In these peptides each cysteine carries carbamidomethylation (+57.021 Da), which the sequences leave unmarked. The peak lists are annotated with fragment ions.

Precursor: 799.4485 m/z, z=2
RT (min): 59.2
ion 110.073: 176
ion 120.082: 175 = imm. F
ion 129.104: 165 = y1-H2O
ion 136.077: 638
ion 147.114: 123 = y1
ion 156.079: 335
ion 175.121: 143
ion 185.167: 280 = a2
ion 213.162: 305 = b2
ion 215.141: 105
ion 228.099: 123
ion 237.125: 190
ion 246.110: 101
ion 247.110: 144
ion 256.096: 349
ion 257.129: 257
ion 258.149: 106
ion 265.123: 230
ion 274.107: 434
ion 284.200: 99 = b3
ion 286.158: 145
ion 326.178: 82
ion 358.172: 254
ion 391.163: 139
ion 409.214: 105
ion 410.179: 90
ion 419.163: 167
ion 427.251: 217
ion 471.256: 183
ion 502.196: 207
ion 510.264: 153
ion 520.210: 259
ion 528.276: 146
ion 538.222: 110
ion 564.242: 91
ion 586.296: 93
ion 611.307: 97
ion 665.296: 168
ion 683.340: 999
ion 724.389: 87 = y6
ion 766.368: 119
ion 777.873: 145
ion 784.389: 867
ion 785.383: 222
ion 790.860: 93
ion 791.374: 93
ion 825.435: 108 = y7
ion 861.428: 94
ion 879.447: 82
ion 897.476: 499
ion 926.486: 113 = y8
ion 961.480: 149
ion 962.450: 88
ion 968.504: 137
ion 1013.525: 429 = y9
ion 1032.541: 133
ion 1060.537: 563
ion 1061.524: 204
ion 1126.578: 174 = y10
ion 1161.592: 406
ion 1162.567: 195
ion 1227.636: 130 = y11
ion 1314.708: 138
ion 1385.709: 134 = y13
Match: VLASTISTTSTIEFK, firm, 99%
Modifications: none
Elemental formula: C71H120N16O25
Theoretical neutral mass: 1596.8611 Da
Explained intensity: 17%
Backbone bonds with an ion: 9 of 14
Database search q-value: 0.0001
From protein: Regulation of nuclear pre-mRNA domain-containing protein 2 (RPRD2, Q5VT52)
Taxon: Homo sapiens
Precursor neutral mass: 1596.882 Da
Residues whose order the peaks leave open: V1-L2, S10-F14

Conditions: Sample source (organism): Homo sapiens. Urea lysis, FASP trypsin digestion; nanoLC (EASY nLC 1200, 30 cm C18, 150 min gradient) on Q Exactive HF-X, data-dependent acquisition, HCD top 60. Experimental condition: strain: HK-2; material: cells. Peptides were produced with trypsin as the protease. The fragments were produced by HCD.